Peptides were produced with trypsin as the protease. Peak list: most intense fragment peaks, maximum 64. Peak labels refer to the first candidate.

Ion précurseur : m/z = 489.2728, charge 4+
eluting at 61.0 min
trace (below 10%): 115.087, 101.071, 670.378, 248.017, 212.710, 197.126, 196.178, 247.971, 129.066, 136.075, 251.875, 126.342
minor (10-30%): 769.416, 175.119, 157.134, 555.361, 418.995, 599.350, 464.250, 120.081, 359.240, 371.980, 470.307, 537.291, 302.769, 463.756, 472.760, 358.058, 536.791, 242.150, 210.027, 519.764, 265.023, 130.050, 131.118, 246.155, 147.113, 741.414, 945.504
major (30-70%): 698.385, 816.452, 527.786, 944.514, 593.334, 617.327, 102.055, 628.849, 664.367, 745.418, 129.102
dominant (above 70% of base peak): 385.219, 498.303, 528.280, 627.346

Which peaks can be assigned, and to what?
101.071 → Q immonium
102.055 → E immonium
120.081 → b2-NH3^2
175.119 → y1
242.150 → int LQ
246.155 → y2
359.240 → y3
385.219 → b3
463.756 → y8-H2O^2
464.250 → y8-NH3^2
470.307 → a4
472.760 → y8^2
498.303 → b4
527.786 → y9-H2O^2
528.280 → y9-NH3^2
536.791 → y9^2
537.291 → y9^2 M+1
593.334 → y10^2
599.350 → a5
617.327 → y5
627.346 → b5
628.849 → y11^2
664.367 → y12^2
698.385 → b6
745.418 → y6
769.416 → b7
816.452 → y7
944.514 → y8

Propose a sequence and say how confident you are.
RVELEAALQQAKEELAR (0.99)

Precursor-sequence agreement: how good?
Against the calculated m/z of 489.2734, the error is -1.1 ppm.

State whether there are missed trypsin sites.
2, C-terminal to R1 and K12.